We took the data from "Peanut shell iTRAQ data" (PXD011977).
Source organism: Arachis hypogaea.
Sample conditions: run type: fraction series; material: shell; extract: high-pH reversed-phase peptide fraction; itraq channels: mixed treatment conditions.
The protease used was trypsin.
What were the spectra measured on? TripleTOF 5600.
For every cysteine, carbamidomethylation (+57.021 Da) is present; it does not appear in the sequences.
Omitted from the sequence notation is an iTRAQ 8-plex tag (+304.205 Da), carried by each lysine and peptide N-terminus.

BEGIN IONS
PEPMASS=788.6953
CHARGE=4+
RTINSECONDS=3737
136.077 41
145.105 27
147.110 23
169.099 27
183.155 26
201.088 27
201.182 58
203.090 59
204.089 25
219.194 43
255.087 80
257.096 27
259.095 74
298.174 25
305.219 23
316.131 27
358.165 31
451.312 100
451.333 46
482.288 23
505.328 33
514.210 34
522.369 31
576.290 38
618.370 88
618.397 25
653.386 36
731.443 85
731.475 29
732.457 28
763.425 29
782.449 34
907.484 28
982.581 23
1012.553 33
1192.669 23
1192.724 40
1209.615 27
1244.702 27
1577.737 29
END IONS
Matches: {"VVDIPNSM(ox)TVLDELLPISIEMAK": "90%"}
Theoretical neutral mass: 3150.7381 Da | Mass error: +4.4 ppm | Explained intensity: 30% | Bond coverage: 6 of 22 | Observed mass: 3150.752 Da
Interpreted peaks: 298.174 = internal PIS | 451.312 = y1 | 505.328 = y2-NH3 | 618.370 = b3 | 653.386 = y3 | 731.443 = b4 | 782.449 = y4 | 1012.553 = b7-NH3 | 1192.669 = y8